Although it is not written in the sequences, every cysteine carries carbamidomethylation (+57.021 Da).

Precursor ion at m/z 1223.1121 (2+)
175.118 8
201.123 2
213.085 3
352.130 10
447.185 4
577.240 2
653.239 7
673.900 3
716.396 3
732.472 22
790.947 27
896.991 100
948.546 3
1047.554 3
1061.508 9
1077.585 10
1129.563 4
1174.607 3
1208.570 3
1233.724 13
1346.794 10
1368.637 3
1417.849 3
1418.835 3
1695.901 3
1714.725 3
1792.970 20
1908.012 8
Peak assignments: 175.118 y1, 732.472 y6, 948.546 y8, 1077.585 y9, 1233.724 y10, 1346.794 y11, 673.900 y11^2, 1417.849 y12, 790.947 y13^2, 1695.901 y14, 1792.970 y15, 896.991 y15^2, 1908.012 y16, 1047.554 y17^2, 352.130 b3, 653.239 b5, 1368.637 b11, 213.085 DP internal, 447.185 PDYA internal, 716.396 PDYAIK(me2) internal
Match: MGYWDPDYAIK(me2)ETDILALFR 90%
Elemental formula: C115H169N25O32S | Theoretical neutral mass: 2444.2086 Da | Intensity explained: 90% | Bonds covered: 12 of 19 | Protein: Ribulose bisphosphate carboxylase large chain (rbcL, G9FID8) | Position in protein: 26-45 | Organism: Phaeocystis antarctica | Residues whose order the peaks leave open: M1-Y3, T13-D14, I15-F19

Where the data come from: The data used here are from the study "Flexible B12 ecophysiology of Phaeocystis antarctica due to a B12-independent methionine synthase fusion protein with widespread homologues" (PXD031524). Taxonomy: Phaeocystis antarctica. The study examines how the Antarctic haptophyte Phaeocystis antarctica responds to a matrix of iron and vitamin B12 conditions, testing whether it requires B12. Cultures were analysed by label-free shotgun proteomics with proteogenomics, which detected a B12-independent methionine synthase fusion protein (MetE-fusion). The proteins underwent trypsin digestion. Measured on Q Exactive.